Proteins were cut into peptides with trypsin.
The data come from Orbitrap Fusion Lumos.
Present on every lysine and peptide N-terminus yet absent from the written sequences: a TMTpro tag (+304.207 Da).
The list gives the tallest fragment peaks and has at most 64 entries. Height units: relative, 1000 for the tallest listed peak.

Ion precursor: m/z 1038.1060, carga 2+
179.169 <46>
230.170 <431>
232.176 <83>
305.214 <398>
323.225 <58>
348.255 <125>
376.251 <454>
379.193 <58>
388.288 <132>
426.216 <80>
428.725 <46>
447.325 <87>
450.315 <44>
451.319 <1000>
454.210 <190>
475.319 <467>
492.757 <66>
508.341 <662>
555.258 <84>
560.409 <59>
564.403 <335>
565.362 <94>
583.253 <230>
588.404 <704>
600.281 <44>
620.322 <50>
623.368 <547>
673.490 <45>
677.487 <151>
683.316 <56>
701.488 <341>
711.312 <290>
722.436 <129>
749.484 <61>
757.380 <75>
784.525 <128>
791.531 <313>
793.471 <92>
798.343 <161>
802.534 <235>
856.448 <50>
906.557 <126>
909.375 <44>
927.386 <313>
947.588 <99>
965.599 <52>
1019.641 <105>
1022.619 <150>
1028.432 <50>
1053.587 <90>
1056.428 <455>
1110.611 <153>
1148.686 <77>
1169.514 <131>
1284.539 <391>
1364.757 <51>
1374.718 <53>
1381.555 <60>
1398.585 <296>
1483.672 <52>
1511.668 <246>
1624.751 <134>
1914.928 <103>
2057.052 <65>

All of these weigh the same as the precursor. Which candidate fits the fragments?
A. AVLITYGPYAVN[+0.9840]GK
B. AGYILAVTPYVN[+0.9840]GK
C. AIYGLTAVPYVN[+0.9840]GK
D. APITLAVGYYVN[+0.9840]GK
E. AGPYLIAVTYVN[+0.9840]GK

Option A: AVLITYGPYAVN[+0.9840]GK.

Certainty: 99%
Marked peaks:
ion	m/z
y1	451.319
y2	508.341
y3	623.368
y4	722.436
y5	793.471
y7	1053.587
y8	1110.611
y10	1374.718
b1	376.251
b2	475.319
b3	588.404
b4	701.488
b5	802.534
b6	965.599
b7	1022.619
b5-H2O	784.525
b6-H2O	947.588
a1	348.255
a2	447.325
a3	560.409
a4	673.490
whole tag	305.214